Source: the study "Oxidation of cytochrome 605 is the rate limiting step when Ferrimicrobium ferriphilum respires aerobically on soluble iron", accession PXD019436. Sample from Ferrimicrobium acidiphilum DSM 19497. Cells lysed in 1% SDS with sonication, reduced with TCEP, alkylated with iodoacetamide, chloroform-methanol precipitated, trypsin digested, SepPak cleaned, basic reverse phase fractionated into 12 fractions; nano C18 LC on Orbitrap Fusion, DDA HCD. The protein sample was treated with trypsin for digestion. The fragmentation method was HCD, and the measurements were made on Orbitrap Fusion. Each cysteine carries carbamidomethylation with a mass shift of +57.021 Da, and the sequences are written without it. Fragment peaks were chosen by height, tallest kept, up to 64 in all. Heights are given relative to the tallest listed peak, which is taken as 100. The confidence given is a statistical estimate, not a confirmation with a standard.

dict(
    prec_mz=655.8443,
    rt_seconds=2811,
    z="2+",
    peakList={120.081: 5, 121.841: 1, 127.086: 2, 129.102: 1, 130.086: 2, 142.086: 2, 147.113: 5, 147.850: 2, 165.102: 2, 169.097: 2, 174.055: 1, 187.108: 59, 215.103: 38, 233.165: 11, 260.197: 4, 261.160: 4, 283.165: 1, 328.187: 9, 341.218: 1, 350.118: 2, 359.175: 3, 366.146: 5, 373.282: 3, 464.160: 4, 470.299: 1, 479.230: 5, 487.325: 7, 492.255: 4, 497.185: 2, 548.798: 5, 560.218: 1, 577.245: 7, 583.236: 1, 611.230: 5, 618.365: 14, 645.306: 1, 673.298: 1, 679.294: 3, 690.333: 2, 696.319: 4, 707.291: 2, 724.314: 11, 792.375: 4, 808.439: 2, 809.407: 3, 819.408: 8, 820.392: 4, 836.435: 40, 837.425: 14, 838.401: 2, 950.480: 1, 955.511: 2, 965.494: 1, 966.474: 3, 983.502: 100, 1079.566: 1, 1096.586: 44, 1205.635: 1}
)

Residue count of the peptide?
Number of residues: 10.

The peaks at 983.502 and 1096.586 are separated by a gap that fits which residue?
Difference 113.084, in line with leucine or isoleucine (L/I) (residue mass 113.084).

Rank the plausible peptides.
DVIFW(diox)MNLLK
Conf.: 90%

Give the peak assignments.
mz,ion
120.081,immonium F
129.102,y(1)-H2O
130.086,y(1)-NH3
147.113,y(1)
187.108,a(2)
215.103,b(2)
233.165,internal IF-CO
260.197,y(2)
261.160,internal IF
328.187,b(3)
341.218,internal NLL
350.118,internal W(diox)M
359.175,internal MNL
366.146,internal FW(diox)
373.282,y(3)
464.160,internal W(diox)MN
470.299,y(4)-NH3
479.230,internal IFW(diox)
487.325,y(4)
492.255,y(7)++
497.185,internal FW(diox)M
548.798,y(8)++
577.245,internal W(diox)MNL
611.230,internal FW(diox)MN
618.365,y(5)
819.408,y(6)-NH3
836.435,y(6)
966.474,y(7)-NH3
983.502,y(7)
1079.566,y(8)-NH3
1096.586,y(8)